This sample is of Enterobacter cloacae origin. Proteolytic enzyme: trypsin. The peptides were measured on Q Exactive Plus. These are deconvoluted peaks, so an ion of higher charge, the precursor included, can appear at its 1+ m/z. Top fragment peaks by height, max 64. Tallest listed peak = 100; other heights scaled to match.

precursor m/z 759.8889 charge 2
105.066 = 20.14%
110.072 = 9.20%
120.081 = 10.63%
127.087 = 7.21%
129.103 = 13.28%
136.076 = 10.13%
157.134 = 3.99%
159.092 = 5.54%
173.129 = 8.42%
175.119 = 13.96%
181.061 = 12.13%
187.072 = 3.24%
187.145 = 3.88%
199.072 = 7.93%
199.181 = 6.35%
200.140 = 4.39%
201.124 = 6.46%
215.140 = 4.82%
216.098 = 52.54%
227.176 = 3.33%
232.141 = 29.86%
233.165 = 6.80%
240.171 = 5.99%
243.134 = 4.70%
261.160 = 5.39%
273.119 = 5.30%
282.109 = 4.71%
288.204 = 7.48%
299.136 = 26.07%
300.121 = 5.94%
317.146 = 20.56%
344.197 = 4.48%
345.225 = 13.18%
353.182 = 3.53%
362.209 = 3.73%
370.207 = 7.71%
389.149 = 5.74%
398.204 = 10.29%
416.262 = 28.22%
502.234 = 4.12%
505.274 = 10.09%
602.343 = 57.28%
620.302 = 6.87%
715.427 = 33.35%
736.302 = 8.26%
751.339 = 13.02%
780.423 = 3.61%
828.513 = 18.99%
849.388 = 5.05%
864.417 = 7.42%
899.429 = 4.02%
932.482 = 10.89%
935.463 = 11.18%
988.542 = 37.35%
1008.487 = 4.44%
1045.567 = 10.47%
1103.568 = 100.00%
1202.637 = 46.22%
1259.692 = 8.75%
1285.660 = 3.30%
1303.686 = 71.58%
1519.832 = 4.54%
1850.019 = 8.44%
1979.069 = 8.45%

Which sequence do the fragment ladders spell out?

Neutral mass 1517.763 Da (precursor m/z 759.8889, 2+).

y series, read from the C-terminus, beginning at water plus a proton (19.018):
y1 175.119: +156.101 = R
y2 232.141: +57.022 = G
y3 345.225: +113.084 = L/I
y4 416.262: +71.037 = A
y5 602.343: +186.081 = W
y6 715.427: +113.084 = L/I
y7 828.513: +113.086 = L/I
y8 988.542: +160.029 = C(+57.02)
y9 1103.568: +115.026 = D
y10 1202.637: +99.069 = V
y11 1303.686: +101.049 = T
Intact peptide (MH+) less the final y ion: 215.08 = possibly N + T, or Q + S (order not shown)

b ions in order from the N-terminus, measured from a proton (1.007):
b2 216.098: +215.091 = possibly N + T, or Q + S (order not shown)
b3 317.146: +101.048 = T

Partial sequence: <215.091>TVDC(cam)LLWALGR. Read L as L or I.

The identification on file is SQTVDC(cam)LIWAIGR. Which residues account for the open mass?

215.091 Da is SQ, whose residues add up to 215.091.
The whole peptide comes to 1517.766 Da, against 1517.763 measured.

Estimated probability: 99%
Peak assignments:
imm(W): 159.092
internal-TV-CO: 173.129
y1: 175.119
b2-NH3: 199.072
internal-LI-CO: 199.181
internal-TV: 201.124
b2: 216.098
internal-LI: 227.176
y2: 232.141
b3-H2O: 299.136
b3-NH3: 300.121
b3: 317.146
y3: 345.225
internal-DC(cam)L: 389.149
b4-H2O: 398.204
y4: 416.262
internal-DC(cam)LI: 502.234
y5: 602.343
y6: 715.427
y7: 828.513
b8-H2O: 899.429
y8: 988.542
y9: 1103.568
y10: 1202.637
y11: 1303.686